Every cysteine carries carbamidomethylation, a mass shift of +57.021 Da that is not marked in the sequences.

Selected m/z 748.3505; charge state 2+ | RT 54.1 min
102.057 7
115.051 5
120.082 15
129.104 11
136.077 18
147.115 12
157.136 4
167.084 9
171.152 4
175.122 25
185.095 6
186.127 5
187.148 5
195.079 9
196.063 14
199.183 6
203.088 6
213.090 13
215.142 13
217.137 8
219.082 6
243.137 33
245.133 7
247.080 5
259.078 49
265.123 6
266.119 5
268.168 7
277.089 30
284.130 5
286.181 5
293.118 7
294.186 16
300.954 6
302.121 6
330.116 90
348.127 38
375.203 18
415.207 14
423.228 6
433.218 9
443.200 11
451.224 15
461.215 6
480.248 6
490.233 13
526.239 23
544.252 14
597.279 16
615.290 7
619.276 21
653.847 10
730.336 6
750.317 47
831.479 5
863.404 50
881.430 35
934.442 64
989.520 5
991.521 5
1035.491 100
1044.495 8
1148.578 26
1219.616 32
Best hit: EM[Oxidation]ALTALMEDAER
Est. probability: 99%
Chemical formula: C60H102N16O24S2
Calculated monoisotopic mass: 1494.6694 Da
Precursor error: +11.4 ppm
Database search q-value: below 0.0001
Protein match: DUF1507 domain-containing protein (CKN69_11195, A0A2R8A1F9)
Protein positions: 8-20
Neutral mass: 1494.686 Da
Annotated peaks:
102.057	a(1)+
175.122	y(1)+
187.148	internal LT-CO
213.090	b(2)-CH4SO+
215.142	internal LT
219.082	internal M[Oxidation]A
245.133	internal LM
259.078	b(2)-H2O+
268.168	internal ALT-H2O
277.089	b(2)+
284.130	b(3)-CH4SO+
286.181	internal ALT
330.116	b(3)-H2O+
348.127	b(3)+
375.203	y(3)+
433.218	a(4)+
443.200	b(4)-H2O+
461.215	b(4)+
490.233	y(4)+
544.252	b(5)-H2O+
615.290	b(6)-H2O+
619.276	y(5)+
750.317	y(6)+
863.404	y(7)+
934.442	y(8)+
1035.491	y(9)+
1148.578	y(10)+
1219.616	y(11)+

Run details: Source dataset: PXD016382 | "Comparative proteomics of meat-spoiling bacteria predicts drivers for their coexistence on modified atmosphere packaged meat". Recorded for this sample: material: bacterial cells; medium: meat simulation medium; time: exponential growth phase. The proteins were cleaved with trypsin. Instrument: Q Exactive HF-X; fragmentation: HCD.